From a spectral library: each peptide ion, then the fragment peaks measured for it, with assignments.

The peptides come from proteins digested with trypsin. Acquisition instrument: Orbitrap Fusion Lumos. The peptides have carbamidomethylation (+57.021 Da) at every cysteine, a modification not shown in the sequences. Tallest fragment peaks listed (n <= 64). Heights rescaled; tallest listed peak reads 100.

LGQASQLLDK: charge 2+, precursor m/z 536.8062
<peaks>
102.055:6.7
120.081:11.8
129.102:22.2 <y1-H2O>
130.086:8.6 <y1-NH3>
136.076:20.8
143.118:12.3 <a2>
147.113:25.9 <y1>
155.082:9.7
169.061:8.0
171.113:21.3 <b2>
173.092:6.9
175.119:10.3
183.149:6.6
186.088:14.7 <internal GQ>
188.139:11.7
201.124:10.2 <internal LD-CO>
204.135:10.0
216.098:9.7 <internal SQ>
219.114:7.2
226.119:19.7
229.119:7.9 <internal LD>
235.146:6.6
243.134:8.0
261.159:7.2
262.141:37.5 <y2>
275.172:13.6
287.135:8.6 <internal QAS>
293.114:7.4
299.063:9.1
299.172:27.8 <b3>
311.209:7.1
329.183:11.4 <internal SQL>
370.210:7.3 <b4>
375.225:33.5 <y3>
398.169:11.0
400.221:11.6 <internal ASQL>
423.244:7.5
442.747:48.2 <y8-H2O^2+>
471.753:7.0 <y9-NH3^2+>
488.310:22.2 <y4>
494.281:6.4
511.253:9.5
528.288:8.6 <parent-NH3^2+>
585.301:6.3 <b6>
613.385:6.7
614.389:6.9
616.369:8.4 <y5>
661.257:20.3
662.258:22.4
703.400:66.4 <y6>
714.417:24.1
715.411:11.8
734.364:20.7
756.418:8.3
774.437:97.9 <y7>
829.443:6.8
844.452:18.6
847.444:9.0
885.469:17.8 <y8-NH3>
902.494:19.5 <y8>
903.400:8.4
924.482:6.7
942.492:23.0 <y9-NH3>
959.518:100.0 <y9>
</peaks>
P(correct): 99%